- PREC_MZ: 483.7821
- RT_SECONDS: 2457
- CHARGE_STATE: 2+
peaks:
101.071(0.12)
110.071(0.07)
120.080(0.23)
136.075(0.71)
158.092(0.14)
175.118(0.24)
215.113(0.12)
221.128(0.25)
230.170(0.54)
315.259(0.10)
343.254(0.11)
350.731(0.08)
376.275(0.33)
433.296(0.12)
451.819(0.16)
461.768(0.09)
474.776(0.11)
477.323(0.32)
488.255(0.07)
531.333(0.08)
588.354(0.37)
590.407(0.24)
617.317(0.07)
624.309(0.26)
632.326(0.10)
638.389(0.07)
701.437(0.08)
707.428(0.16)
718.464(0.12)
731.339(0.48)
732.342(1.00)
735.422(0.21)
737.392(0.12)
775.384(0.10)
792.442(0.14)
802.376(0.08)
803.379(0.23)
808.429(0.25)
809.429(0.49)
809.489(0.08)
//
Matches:
  [+229.1629]-LTSGFGR, probability 0.99
Molecular formula: C40[13C]4H72N11[15N]O12 | Mass error: -0.1 ppm | Matched intensity: 32% | Backbone bonds with an ion: 5 of 6 | Measured neutral mass: 965.550 Da | Stretches of unproven order: T2-S3
Peak identities: 175.118 [y1]; 624.309 [y6]; 343.254 [b1]; 531.333 [b3]; 588.354 [b4]; 735.422 [b5]; 792.442 [b6]; 158.092 [y1-NH3]; 215.113 [y2-NH3]; 315.259 [a1]; 707.428 [a5]; 474.776 [p-H2O 2+]; 120.080 [imm(F)]; 230.170 [intact tag]

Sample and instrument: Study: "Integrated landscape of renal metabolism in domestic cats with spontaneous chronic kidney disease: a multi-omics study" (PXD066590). Sample organism: Felis catus. Sample details: material: kidney cortex. Protein cleavage by trypsin. Acquired on Orbitrap Fusion Lumos.